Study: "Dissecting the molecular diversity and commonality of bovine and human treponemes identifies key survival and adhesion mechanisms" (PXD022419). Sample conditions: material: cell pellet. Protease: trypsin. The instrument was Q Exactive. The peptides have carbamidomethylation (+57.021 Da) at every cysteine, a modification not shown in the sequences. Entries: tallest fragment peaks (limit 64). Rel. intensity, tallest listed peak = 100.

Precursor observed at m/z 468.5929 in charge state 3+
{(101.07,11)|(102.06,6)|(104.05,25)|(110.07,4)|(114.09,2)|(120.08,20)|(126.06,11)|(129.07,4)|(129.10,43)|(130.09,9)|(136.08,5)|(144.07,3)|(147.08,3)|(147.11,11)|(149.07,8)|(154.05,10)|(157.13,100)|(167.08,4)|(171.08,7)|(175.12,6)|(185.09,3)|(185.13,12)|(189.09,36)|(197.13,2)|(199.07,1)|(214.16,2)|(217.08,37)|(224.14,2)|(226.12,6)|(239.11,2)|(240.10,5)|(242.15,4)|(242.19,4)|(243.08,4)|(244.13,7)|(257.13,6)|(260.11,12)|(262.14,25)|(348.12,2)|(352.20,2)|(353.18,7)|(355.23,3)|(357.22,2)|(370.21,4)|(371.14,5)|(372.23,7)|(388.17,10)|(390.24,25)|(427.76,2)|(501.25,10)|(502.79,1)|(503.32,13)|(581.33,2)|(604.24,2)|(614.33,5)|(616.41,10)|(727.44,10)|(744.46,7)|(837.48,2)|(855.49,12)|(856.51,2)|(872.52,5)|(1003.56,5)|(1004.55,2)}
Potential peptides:
1. AISEMQQLIKDK	99%
Modifications: none | Mass error: +5.6 ppm | From protein: Cysteine--tRNA ligase (cysS, A0A0B7GS82) | Neutral mass: 1402.757 Da | Residues the ladder does not order: A1-I2, S3-E4
Annotated peaks:
imm Q 101.07
imm E 102.06
imm M 104.05
y1-H2O 129.10
y1-NH3 130.09
y1 147.11
a2 157.13
b2 185.13
internal SE-CO 189.09
internal SE-H2O 199.07
internal QL-CO 214.16
internal SE 217.08
internal QL 242.15
internal IK 242.19
y2-H2O 244.13
internal QQ 257.13
internal MQ 260.11
y2 262.14
internal SEM 348.12
internal QLI 355.23
internal IKD 357.22
internal QQL 370.21
y3-H2O 372.23
internal MQQ 388.17
y3 390.24
y7-H2O++ 427.76
internal MQQL 501.25
y4 503.32
y5 616.41
y6-NH3 727.44
y6 744.46
y7-NH3 855.49
y7 872.52
y8 1003.56